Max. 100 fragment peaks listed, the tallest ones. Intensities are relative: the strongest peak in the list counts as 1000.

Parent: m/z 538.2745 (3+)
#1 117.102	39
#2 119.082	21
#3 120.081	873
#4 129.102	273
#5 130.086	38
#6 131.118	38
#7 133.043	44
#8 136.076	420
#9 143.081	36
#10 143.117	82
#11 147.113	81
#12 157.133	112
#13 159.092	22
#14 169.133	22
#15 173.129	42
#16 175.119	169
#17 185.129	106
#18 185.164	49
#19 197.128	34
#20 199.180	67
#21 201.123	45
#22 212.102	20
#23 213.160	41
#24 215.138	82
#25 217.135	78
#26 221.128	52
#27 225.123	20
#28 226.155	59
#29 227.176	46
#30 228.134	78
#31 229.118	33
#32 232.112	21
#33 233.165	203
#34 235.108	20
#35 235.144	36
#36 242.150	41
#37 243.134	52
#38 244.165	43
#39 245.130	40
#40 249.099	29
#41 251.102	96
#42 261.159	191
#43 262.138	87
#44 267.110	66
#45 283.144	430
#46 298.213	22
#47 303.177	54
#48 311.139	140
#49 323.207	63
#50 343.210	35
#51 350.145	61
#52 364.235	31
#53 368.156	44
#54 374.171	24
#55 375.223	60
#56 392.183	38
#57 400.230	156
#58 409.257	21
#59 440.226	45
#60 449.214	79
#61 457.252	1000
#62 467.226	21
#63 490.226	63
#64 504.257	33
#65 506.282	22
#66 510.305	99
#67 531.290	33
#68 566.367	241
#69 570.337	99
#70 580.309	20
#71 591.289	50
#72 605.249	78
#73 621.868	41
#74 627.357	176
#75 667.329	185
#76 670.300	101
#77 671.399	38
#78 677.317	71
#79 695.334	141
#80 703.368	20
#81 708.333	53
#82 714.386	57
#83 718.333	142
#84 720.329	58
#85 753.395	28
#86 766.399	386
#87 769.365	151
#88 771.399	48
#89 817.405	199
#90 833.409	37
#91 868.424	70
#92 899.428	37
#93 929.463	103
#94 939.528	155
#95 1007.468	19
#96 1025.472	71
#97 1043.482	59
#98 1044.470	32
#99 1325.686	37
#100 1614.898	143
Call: EHTVLDFGSGLGGPAR
Estimated confidence: 0.99
Formula: C70H109N21O23
Theoretical neutral mass: 1611.8005 Da
Protein: phosphoethanolamine N-methyltransferase (NEMVEDRAFT_v1g245654, A7SJF3)
Protein positions: 67-82
Taxon: Nematostella vectensis
Precursor neutral mass: 1611.802 Da
Peak assignments: 120.081 (immonium F), 175.119 (y1), 212.102 (internal GGP), 228.134 (internal GLG), 249.099 (b2-H2O), 267.110 (b2), 343.210 (y3), 350.145 (b3-H2O), 368.156 (b3), 400.230 (y4), 440.226 (y5-NH3), 449.214 (b4-H2O), 457.252 (y5), 467.226 (b4), 570.337 (y6), 580.309 (b5), 627.357 (y7), 677.317 (b6-H2O), 695.334 (b6), 714.386 (y8), 753.395 (y9-H2O), 899.428 (b8), 1025.472 (b10-H2O), 1043.482 (b10)

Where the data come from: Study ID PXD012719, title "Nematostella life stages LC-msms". The sample was prepared from Nematostella vectensis. Digest: trypsin. Recorded on Q Exactive. Fragments with a clear isotope pattern were recalculated as singly charged ions.